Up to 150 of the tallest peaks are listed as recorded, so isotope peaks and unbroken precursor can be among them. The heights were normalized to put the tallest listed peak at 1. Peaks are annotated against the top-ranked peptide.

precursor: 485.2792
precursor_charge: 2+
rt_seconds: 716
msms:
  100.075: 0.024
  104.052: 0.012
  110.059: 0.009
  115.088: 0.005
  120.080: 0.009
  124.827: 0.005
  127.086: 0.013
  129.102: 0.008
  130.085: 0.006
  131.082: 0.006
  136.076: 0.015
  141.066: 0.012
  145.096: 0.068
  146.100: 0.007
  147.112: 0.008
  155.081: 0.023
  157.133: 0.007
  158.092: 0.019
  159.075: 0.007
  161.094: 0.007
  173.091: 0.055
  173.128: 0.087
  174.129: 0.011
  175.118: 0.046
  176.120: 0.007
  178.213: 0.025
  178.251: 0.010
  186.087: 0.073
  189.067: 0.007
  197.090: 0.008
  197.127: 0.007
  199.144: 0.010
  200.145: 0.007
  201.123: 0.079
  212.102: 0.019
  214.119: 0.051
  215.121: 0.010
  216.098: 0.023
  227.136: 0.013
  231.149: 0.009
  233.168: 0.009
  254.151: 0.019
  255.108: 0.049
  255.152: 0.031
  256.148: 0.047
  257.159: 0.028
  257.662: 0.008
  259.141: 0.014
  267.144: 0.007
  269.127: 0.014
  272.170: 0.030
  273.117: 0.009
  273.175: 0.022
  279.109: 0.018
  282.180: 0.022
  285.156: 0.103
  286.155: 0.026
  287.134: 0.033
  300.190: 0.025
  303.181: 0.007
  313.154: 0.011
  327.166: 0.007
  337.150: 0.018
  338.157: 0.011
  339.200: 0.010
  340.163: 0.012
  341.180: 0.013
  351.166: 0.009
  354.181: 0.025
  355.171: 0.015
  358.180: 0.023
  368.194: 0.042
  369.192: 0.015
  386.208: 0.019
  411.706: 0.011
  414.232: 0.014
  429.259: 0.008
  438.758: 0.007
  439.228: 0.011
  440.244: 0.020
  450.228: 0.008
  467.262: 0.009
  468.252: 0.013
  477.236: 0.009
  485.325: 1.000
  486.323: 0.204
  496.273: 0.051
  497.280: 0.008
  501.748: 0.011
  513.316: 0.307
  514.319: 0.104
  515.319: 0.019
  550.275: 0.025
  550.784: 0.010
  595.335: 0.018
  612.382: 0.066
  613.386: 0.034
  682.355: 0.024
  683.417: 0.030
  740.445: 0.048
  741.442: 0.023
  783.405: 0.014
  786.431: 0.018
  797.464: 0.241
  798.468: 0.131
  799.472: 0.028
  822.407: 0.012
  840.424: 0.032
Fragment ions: 175.118: y1 +R, 303.181: y2 +Q, 513.316: y4 +PL, 612.382: y5 +V, 683.417: y6 +A, 740.445: y7 +G, 797.464: y8 +G, 173.091: b2 +AT, 287.134: b4 +GG, 158.092: y1-NH3, 286.155: y2-NH3, 155.081: b2-H2O, 212.102: b3-H2O, 269.127: b4-H2O, 340.163: b5-H2O, 439.228: b6-H2O, 145.096: a2, 259.141: a4, 131.082: internal TG-CO, 141.066: internal TG-H2O, 159.075: internal TG, 186.087: internal GGA, 197.127: internal VP, 216.098: internal TGG, 285.156: internal GGAV, 339.200: internal PLQ, 146.100: a2 isotope, 176.120: y1 isotope, 514.319: y4 isotope, 515.319: y4 2nd isotope, 613.386: y5 isotope, 741.442: y7 isotope, 798.468: y8 isotope, 799.472: y8 2nd isotope
Peptide matches: {"ATGGAVPLQR": 0.99}
Molecular formula: C41H72N14O13
Explained intensity: 39%
Bonds covered: 7 of 9
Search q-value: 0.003
Neutral mass: 968.544 Da
Residues whose order the peaks leave open: A1-T2, P7-L8

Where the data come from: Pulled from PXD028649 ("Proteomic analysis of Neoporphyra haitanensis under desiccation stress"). The sample comes from Pyropia haitanensis. Recorded for this sample: material: thalli; treatment: desiccation to 5% relative water content. The digestion used trypsin. Fragmentation: HCD; instrument: Orbitrap Fusion Lumos.